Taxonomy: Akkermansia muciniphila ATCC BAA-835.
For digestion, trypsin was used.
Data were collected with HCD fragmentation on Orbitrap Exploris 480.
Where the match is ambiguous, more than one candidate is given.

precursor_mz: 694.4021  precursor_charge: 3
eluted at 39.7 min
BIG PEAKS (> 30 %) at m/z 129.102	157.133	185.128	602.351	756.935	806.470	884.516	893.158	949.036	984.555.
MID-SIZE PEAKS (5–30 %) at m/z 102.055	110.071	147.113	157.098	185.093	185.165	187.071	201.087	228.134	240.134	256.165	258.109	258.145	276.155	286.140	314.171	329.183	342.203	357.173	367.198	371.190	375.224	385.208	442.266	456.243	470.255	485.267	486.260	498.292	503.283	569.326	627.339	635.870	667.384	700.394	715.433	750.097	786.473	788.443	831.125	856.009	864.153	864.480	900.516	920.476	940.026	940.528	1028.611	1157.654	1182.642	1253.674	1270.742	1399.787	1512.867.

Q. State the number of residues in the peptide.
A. Residues: 19.

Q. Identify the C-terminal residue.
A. That is lysine (K).

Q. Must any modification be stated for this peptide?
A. No reportable modification.

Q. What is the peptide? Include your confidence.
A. IAEGVVIELEKNAIVQVEK
Assignment confidence: 99%

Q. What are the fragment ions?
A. 185.128 is b2; 157.133 is a2; 984.555 is y18^2+; 949.036 is y17^2+; 806.470 is y14^2+; 884.516 is y16^2+; 756.935 is y13^2+; 129.102 is y1-H2O; 602.351 is y5; 900.516 is y8; 1157.654 is y10; 1028.611 is y9; 1399.787 is y12; 503.283 is y4; 375.224 is y3; 940.528 is y17-NH3^2+; 286.140 is internal-EGV; 1270.742 is y11; 700.394 is y12^2+; 258.145 is y2-H2O; 276.155 is y2; 385.208 is internal-EGVV; 1512.867 is y13; 940.026 is y17-H2O^2+; 715.433 is y6; 786.473 is y7; 456.243 is internal-VQVE; 147.113 is y1; 201.087 is internal-AE; 258.109 is internal-AEG; 256.165 is internal-GVV; 856.009 is y15^2+; 314.171 is b3; 102.055 is imm. E; 187.071 is internal-EG; 228.134 is internal-VQ; 371.190 is b4; 486.260 is y4-NH3; 157.098 is internal-GV; 342.203 is internal-VIE; 485.267 is y4-H2O; 635.870 is y11^2+; 569.326 is b6

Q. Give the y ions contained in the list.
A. y1, y2, y3, y4, y5, y6, y7, y8, y9, y10, y11, y12, y13, y14, y15, y16, y17 and y18.

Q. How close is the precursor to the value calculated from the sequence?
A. Calculation gives m/z 694.3999, hence an error of +3.1 ppm.

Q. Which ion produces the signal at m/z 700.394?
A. Identity of m/z 700.394: y12^2+ - the last 12 residues (ELEKNAIVQVEK), charge 2+.